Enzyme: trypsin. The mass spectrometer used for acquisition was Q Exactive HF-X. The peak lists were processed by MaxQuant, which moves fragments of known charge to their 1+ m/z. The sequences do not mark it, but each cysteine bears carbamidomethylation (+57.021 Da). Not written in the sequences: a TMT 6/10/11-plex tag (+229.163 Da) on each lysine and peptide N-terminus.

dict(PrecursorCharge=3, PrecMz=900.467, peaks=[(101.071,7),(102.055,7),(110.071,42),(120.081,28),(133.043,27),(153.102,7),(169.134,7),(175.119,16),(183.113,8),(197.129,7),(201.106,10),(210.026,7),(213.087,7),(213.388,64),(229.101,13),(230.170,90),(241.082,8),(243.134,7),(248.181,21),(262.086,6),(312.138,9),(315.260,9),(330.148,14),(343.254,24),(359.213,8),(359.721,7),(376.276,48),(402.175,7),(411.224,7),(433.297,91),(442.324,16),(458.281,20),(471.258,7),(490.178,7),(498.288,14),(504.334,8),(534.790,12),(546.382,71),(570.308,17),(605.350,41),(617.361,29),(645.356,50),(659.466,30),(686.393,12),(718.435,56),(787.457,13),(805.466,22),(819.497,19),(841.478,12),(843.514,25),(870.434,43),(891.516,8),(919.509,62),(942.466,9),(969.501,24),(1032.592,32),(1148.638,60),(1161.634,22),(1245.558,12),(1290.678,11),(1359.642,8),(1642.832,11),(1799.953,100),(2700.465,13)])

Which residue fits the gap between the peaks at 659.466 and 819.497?
Observed 160.031, residue mass 160.031, matched to cysteine (C) with carbamidomethylation.

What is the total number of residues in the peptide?
Residue count: 19.

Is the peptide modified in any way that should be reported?
No, none.

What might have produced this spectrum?
- EVFLSNLEETCPMTCILGK (very high)

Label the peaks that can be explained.
y2 (433.297), intact tag (230.170), y3 (546.382), b6 (919.509), y8 (1148.638), b4 (718.435), y1 (376.276), b3 (605.350), b7 (1032.592), y4 (659.466), imm F (120.081), imm C(cam) (133.043), b8 (1161.634), b5 (805.466), b2 (458.281), y5 (819.497), PMT internal (330.148), b5-H2O (787.457), PM internal (229.101), b9 (1290.678), PM-CO internal (201.106), PMT-H2O internal (312.138), b1 (359.213), a6 (891.516), LE internal (243.134), imm E (102.055), TCPM internal (490.178), TC internal (262.086)

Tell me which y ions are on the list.
y1, y2, y3, y4, y5 and y8.

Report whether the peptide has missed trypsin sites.
None present.

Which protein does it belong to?
Protein polybromo-1 (PBRM1, Q86U86), residues 1214 to 1232.

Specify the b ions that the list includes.
b1, b2, b3, b4, b5, b6, b7, b8 and b9.